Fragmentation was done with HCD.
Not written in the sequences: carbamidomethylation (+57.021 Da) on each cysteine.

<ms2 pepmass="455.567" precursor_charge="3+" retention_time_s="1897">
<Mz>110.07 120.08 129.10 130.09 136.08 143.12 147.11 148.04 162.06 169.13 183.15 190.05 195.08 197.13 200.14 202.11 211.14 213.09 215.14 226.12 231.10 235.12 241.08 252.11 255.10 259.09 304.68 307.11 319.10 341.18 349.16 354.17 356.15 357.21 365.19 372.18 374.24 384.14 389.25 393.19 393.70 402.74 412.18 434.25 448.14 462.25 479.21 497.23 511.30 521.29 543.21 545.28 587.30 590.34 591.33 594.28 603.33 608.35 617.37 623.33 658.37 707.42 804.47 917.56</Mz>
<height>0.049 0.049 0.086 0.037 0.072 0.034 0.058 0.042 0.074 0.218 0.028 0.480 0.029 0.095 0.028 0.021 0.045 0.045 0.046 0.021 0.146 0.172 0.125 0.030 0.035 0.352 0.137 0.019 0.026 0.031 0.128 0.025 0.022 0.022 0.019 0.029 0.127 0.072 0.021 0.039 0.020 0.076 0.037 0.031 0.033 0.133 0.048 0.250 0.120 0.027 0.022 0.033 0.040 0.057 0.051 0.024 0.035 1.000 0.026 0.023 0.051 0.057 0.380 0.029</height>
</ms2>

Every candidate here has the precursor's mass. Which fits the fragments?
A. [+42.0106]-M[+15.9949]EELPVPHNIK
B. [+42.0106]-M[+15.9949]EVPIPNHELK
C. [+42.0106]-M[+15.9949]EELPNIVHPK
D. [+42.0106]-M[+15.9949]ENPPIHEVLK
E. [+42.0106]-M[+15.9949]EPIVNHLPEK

Answer: A, [+42.0106]-M[+15.9949]EELPVPHNIK. b and y ions with a match: 12 for A, 3 for B, 8 for C, 3 for D and 4 for E.

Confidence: very high, 99%
What each peak is: 110.07 imm H | 129.10 y(1)-H2O | 130.09 y(1)-NH3 | 147.11 y(1) | 162.06 a(1) | 169.13 int PV-CO | 183.15 int LP-CO | 190.05 b(1) | 197.13 int PV | 211.14 int LP | 231.10 int EE-CO | 235.12 int PH | 241.08 int EE-H2O | 252.11 int HN | 255.10 b(2)-CH4SO | 259.09 int EE | 304.68 y(5)++ | 319.10 b(2) | 349.16 int PHN | 354.17 int EEL-H2O | 357.21 y(3)-NH3 | 365.19 int HNI | 372.18 int EEL | 374.24 y(3) | 384.14 b(3)-CH4SO | 402.74 y(7)++ | 448.14 b(3) | 462.25 int PHNI | 497.23 b(4)-CH4SO | 511.30 y(4) | 543.21 b(4)-H2O | 545.28 int PVPHN | 594.28 b(5)-CH4SO | 608.35 y(5) | 658.37 int PVPHNI | 707.42 y(6) | 804.47 y(7) | 917.56 y(8)